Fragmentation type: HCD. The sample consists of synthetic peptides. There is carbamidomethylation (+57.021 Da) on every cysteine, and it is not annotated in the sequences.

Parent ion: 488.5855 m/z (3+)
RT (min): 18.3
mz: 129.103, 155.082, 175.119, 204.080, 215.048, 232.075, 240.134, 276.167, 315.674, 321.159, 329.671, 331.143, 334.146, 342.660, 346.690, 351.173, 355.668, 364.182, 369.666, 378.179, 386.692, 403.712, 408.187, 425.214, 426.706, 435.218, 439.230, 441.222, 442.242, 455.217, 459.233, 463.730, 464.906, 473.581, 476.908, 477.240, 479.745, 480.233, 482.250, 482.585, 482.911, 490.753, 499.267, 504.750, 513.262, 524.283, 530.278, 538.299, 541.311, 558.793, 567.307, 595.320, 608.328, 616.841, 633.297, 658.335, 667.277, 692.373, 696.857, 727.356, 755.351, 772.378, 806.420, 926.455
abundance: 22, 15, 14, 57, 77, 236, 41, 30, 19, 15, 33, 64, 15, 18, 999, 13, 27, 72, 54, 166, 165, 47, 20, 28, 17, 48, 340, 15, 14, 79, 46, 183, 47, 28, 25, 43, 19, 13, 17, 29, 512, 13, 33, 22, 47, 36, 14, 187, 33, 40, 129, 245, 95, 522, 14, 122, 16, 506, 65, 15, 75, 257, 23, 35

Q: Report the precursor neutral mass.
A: 1462.735 Da, where the mass equals 3 times (m/z − 1.00728).

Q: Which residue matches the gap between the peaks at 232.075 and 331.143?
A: With a residue mass of 99.068, valine (V) matches the gap of 99.068.

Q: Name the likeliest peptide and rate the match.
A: ACVKAQNPGVYTR
Conf.: confident, 99%

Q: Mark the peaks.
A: 175.119 y1, 276.167 y2, 439.230 y3, 538.299 y4, 595.320 y5, 692.373 y6, 346.690 y6++, 806.420 y7, 403.712 y7++, 567.307 y10++, 616.841 y11++, 696.857 y12++, 464.906 y12+++, 232.075 b2, 331.143 b3, 530.278 b5, 658.335 b6, 329.671 b6++, 772.378 b7, 386.692 b7++, 435.218 b8++, 926.455 b9, 463.730 b9++, 513.262 b10++, 558.793 y10-NH3++, 608.328 y11-NH3++, 321.159 b6-NH3++, 755.351 b7-NH3, 378.179 b7-NH3++, 426.706 b8-NH3++, 455.217 b9-NH3++, 504.750 b10-NH3++, 204.080 a2, 482.585 precursor-H2O+++, 482.911 precursor-NH3+++, 155.082 int PG, 442.242 int KAQN